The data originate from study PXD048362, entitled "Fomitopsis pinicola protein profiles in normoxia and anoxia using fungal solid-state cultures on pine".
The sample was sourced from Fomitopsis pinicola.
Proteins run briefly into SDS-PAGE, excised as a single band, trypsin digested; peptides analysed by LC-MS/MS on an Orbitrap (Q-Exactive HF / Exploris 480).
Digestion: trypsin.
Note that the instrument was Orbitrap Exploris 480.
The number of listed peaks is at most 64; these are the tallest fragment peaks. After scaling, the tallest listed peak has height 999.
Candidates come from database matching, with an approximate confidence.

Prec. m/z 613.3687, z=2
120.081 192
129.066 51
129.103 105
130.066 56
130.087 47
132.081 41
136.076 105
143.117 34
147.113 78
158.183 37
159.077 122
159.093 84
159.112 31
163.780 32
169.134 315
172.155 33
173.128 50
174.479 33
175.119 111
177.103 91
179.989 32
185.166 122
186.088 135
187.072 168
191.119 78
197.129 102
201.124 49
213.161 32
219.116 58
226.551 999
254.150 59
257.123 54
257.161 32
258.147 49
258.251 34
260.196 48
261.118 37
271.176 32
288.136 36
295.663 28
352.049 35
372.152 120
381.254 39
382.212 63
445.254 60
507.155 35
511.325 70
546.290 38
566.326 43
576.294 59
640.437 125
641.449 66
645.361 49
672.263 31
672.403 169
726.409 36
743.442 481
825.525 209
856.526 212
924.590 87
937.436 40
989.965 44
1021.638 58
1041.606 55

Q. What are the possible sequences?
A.
1) GFPVGQPLAVLK	0.99

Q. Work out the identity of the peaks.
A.
| m/z | ion |
|---|---|
| 120.081 | F immonium |
| 129.103 | y1-H2O |
| 130.087 | y1-NH3 |
| 147.113 | y1 |
| 177.103 | a2 |
| 260.196 | y2 |
| 511.325 | y10++ |
| 640.437 | y6 |
| 825.525 | y8 |
| 924.590 | y9 |
| 1021.638 | y10 |

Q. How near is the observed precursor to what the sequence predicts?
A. Error in ppm: -0.2 (calculated m/z 613.3688).

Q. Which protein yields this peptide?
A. Coatomer subunit delta (DAEQUDRAFT_461391, A0A165TCW8, Daedalea quercina), residues 372 to 383; number of other genes with the same peptide: 1.

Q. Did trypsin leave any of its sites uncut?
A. No missed cleavages.

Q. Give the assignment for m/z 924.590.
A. What appears at m/z 924.590 is y9, namely the last 9 residues (VGQPLAVLK), charge 1+.